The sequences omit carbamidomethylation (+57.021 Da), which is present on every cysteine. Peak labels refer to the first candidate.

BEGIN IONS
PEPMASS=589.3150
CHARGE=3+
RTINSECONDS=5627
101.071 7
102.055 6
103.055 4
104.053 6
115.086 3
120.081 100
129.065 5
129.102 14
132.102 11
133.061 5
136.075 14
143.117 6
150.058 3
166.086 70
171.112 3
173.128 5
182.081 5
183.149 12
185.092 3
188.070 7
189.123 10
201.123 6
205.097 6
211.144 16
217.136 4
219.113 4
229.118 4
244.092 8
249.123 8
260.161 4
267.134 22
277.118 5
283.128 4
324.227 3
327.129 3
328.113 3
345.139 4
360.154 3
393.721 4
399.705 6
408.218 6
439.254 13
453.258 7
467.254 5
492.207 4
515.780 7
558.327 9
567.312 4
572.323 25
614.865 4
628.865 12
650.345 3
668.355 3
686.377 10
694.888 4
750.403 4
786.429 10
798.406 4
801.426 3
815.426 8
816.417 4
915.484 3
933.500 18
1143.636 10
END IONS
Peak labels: 166.086: y1, 267.134: y2, 129.102: b2++, 786.429: b7, 393.721: b7++, 933.500: b8, 467.254: b8++, 515.780: b9++, 1143.636: b10, 572.323: b10++, 628.865: b11++, 686.377: b12++, 750.403: b13++, 249.123: y2-H2O, 492.207: y4-H2O, 815.426: y7-H2O, 816.417: y7-NH3, 915.484: b8-H2O, 143.117: internal LG-CO, 171.112: internal LG, 183.149: internal PL-CO, 201.123: internal ID-CO, 211.144: internal PL, 229.118: internal ID, 244.092: internal DQ, 277.118: internal EF, 324.227: internal PLI, 327.129: internal DQT-H2O, 345.139: internal DQT, 439.254: internal PLID, 567.312: internal PLIDQ, 668.355: internal PLIDQT, 101.071: imm(Q), 102.055: imm(E), 120.081: imm(F)
Top candidate: KKLGTEEFPLIDQTF (99%)
Modified residues: none
Formula: C82H128N18O25
Matched intensity: 74%
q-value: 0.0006
Protein match: Synapsin-1 (SYN1, P17600)
Position in protein: 237-251
Taxon: Homo sapiens
Precursor neutral mass: 1764.923 Da

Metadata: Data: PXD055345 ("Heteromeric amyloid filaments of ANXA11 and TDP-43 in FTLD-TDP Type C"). Origin (species): Homo sapiens. Recorded for this sample: material: prefrontal cortex, sarkosyl-insoluble filament extract; clinical group: FTLD-TDP type C; extract: sarkosyl-insoluble, chymotrypsin digest; fraction: 4. Proteins were cut into peptides with chymotrypsin. Which instrument and fragmentation? Q Exactive Plus and HCD.